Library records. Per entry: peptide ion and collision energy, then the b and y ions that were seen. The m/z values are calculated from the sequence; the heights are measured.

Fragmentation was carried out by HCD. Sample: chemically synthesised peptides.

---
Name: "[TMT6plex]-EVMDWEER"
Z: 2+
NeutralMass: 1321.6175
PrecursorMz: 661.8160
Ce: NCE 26
peak_list:
  175.12: 390  # y1
  304.16: 589  # y2
  359.21: 160  # b1
  458.28: 90  # b2
  589.32: 70  # b3
  619.28: 809  # y4
  704.35: 999  # b4
  734.31: 40  # y5
  865.35: 50  # y6
  890.43: 160  # b5
  964.42: 150  # y7
  1019.47: 529  # b6
  1148.51: 270  # b7

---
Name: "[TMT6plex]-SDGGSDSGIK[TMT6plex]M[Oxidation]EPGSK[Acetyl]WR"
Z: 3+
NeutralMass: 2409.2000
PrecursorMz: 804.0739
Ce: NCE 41
peak_list:
  175.12: 599  # y1
  317.20: 250  # b1
  361.20: 120  # y2
  432.23: 759  # b2
  489.25: 100  # b3
  531.30: 120  # y3
  546.27: 90  # b4
  618.34: 80  # y4
  633.30: 80  # b5
  675.36: 80  # y5
  681.87: 240  # b10^2
  748.33: 599  # b6
  755.38: 170  # b11^2
  772.41: 999  # y6
  835.36: 90  # b7
  892.38: 290  # b8
  901.45: 160  # y7
  1005.47: 150  # b9

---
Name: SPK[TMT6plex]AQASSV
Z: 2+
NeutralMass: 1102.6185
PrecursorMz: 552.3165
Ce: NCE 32
peak_list:
  118.09: 130  # y1
  205.12: 759  # y2
  292.15: 210  # y3
  307.20: 180  # b4^2
  371.23: 709  # b5^2
  406.75: 909  # b6^2
  450.26: 440  # b7^2
  493.78: 210  # b8^2
  508.80: 160  # y8^2
  542.35: 539  # b3
  613.39: 529  # b4
  741.45: 999  # b5
  812.48: 649  # b6
  899.51: 260  # b7
  919.54: 130  # y7

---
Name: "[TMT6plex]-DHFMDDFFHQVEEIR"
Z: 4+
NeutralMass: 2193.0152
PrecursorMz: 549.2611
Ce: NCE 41
peak_list:
  175.12: 320  # y1
  241.63: 170  # b2^2
  288.20: 360  # y2
  315.17: 170  # b3^2
  345.20: 589  # b1
  380.69: 30  # b4^2
  417.25: 110  # y3
  438.20: 170  # b5^2
  455.74: 70  # y7^2
  482.26: 999  # b2
  495.71: 549  # b6^2
  546.29: 170  # y4
  629.32: 180  # b3
  645.36: 310  # y5
  773.42: 340  # y6
  910.47: 220  # y7
  990.42: 140  # b6
  1057.54: 60  # y8
  1137.49: 50  # b7

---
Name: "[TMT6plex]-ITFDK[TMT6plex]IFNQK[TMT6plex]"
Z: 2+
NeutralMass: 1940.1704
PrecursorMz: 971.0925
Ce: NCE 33
peak_list:
  343.25: 290  # b1
  376.28: 280  # y1
  444.30: 150  # b2
  504.33: 150  # y2
  532.33: 30  # b5^2
  588.87: 40  # b6^2
  591.37: 50  # b3
  618.40: 999  # y6^2
  662.41: 40  # b7^2
  675.91: 20  # y7^2
  706.40: 430  # b4
  719.43: 50  # b8^2
  749.45: 80  # y8^2
  765.45: 250  # y4
  783.46: 70  # b9^2
  799.97: 300  # y9^2
  878.53: 140  # y5
  1063.66: 150  # b5
  1176.74: 150  # b6
  1235.79: 240  # y6
  1323.81: 70  # b7
  1350.81: 60  # y7
  1437.85: 70  # b8
  1497.88: 40  # y8
  1565.91: 40  # b9
  1598.93: 140  # y9

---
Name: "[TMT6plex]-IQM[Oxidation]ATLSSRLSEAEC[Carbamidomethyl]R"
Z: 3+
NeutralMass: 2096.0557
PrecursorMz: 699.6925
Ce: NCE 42
peak_list:
  175.12: 529  # y1
  335.15: 999  # y2
  343.25: 519  # b1
  464.19: 40  # y3
  471.31: 340  # b2
  510.75: 90  # y8^2
  535.23: 330  # y4
  554.26: 120  # y9^2
  597.78: 30  # y10^2
  618.35: 50  # b3
  654.32: 180  # y11^2
  689.39: 30  # b4
  704.85: 50  # y12^2
  740.36: 160  # y13^2
  751.30: 300  # y6
  790.43: 50  # b5
  864.39: 260  # y7

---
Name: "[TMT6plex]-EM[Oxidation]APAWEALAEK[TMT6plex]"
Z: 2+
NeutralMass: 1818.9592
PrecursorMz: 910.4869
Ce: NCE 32
peak_list:
  359.21: 509  # b1
  376.28: 719  # y1
  505.32: 420  # y2
  506.25: 350  # b2
  576.36: 569  # y3
  577.29: 480  # b3
  622.35: 50  # y9^2
  657.87: 20  # y10^2
  674.34: 30  # b4
  689.44: 290  # y4
  745.38: 160  # b5
  760.48: 519  # y5
  889.52: 350  # y6
  931.45: 130  # b6
  1060.50: 170  # b7
  1075.60: 260  # y7
  1131.53: 150  # b8
  1146.64: 100  # y8
  1243.69: 999  # y9
  1314.73: 220  # y10
  1444.70: 90  # b11
  1461.76: 60  # y11